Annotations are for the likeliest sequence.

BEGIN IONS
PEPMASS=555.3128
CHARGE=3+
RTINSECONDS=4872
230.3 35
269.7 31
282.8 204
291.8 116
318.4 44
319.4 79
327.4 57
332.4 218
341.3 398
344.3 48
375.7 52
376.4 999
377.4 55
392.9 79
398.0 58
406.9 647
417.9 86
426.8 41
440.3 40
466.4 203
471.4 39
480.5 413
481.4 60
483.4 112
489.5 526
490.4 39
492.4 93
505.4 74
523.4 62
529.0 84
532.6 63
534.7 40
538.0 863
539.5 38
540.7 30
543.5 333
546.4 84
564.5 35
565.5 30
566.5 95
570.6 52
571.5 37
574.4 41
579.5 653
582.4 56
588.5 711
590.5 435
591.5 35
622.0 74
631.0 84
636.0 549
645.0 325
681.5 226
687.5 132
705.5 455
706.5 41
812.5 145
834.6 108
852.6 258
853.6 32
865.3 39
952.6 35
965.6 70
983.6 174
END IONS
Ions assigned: {"y1 +K[TMT6plex]": 376.4, "y2 +L": 489.5, "y3 +T": 590.5, "y4 +D": 705.5, "y5 +F": 852.6, "y5++": 426.8, "y6 +M": 983.6, "y6++": 492.4, "b1 +[TMT6plex]-N": 344.3, "b3 +HT": 582.4, "b3++": 291.8, "b4 +V": 681.5, "b4++": 341.3, "b5 +M": 812.5, "b5++": 406.9, "b6++ +F": 480.5, "b7++ +D": 538.0, "b8++ +T": 588.5, "b9++ +L": 645.0, "y4-H2O": 687.5, "y5-H2O": 834.6, "y5-H2O++": 417.9, "y6-H2O": 965.6, "y6-H2O++": 483.4, "b4-H2O++": 332.4, "b7-H2O++": 529.0, "b8-H2O++": 579.5, "b9-H2O++": 636.0, "y1 M+1": 377.4, "y2 M+1": 490.4, "y3 M+1": 591.5, "y4 M+1": 706.5, "y5 M+1": 853.6}
Assignment: [TMT6plex]-NHTVMFDTLK[TMT6plex] - 99%
PTMs: a TMT 6/10/11-plex tag on the N-terminus and a TMT 6/10/11-plex tag on K10
Chemical formula: C69[13C]8H124N16[15N]2O20S
Precursor error: -0.2 ppm
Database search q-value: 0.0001
Source protein: Myotubularin-related protein 12 (MTMR12, Q9C0I1)
Protein positions: 200-209
Organism: Homo sapiens
Precursor neutral mass: 1662.917 Da

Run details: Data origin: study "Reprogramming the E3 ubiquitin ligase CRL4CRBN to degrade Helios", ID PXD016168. The sample was obtained from Homo sapiens. Conditions of this sample: run type: fraction series; strain: Jurkat; material: cells; health: T-cell acute lymphoblastic leukemia cell line; time: 4 hours; tmt channels: vehicle (DMSO) x3, ALV1 1 µM, ALV2 1 µM; fraction: 21. The peptides result from digestion with trypsin. Setup: Orbitrap Fusion Lumos, CID. MS2 resolution: low (0.5 m/z tolerance).